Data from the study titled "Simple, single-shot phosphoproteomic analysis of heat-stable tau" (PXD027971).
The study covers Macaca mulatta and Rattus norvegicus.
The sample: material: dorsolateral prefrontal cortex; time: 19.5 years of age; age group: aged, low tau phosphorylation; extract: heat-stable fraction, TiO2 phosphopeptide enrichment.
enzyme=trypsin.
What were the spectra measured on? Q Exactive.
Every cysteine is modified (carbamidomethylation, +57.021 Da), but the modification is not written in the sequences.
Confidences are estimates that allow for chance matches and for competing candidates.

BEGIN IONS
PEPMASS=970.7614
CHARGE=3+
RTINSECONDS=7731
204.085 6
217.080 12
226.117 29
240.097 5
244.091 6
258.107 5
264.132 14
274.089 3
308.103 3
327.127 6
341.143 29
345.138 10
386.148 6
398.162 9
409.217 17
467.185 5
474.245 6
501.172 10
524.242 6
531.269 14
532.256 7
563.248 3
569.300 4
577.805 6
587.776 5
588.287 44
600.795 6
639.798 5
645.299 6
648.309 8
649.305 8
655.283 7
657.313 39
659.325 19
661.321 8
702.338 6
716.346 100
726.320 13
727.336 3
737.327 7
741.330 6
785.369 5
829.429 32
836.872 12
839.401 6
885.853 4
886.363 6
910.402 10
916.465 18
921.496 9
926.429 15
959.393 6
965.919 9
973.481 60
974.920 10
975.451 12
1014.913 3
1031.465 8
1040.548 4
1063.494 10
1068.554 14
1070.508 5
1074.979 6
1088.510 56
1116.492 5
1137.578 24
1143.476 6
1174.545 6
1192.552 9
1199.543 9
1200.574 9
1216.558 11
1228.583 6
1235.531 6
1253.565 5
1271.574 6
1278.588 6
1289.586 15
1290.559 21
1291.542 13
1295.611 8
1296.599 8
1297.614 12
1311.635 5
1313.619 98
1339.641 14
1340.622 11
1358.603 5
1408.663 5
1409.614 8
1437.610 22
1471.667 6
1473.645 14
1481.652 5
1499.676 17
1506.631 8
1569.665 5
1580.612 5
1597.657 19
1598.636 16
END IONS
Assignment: DSS[+79.9663]PPGPRPTAFFCPQDGSLGAGGPAMR (medium); DS[+79.9663]SPPGPRPTAFFCPQDGSLGAGGPAMR (very low); DSSPPGPRPT[+79.9663]AFFCPQDGSLGAGGPAMR (very low)
Same sequence; the site is what is uncertain.
Protein: G protein-regulated inducer of neurite outgrowth 1 (GPRIN1, H9FPJ5)
Residues: 16-43
Measured neutral mass: 2909.262 Da
Assignments (best match): 474.245 -> y4, 531.269 -> y5, 588.287 -> y6, 659.325 -> y7, 716.346 -> y8, 829.429 -> y9, 916.465 -> y10, 973.481 -> y11, 1088.510 -> y12, 1216.558 -> y13, 1313.619 -> y14, 657.313 -> y14(2+), 1473.645 -> y15, 737.327 -> y15(2+), 1143.476 -> b11, 1437.610 -> b13, 1199.543 -> y13-17, 1295.611 -> y14-18, 1296.599 -> y14-17, 648.309 -> y14-18(2+), 1339.641 -> b13-98, 1499.676 -> b14-98, 1580.612 -> b14-17, 1409.614 -> a13, 226.117 -> int. PQ, 244.091 -> int. QD, 308.103 -> int. FC, 341.143 -> int. PQD, 386.148 -> int. CPQ, 398.162 -> int. PQDG, 501.172 -> int. CPQD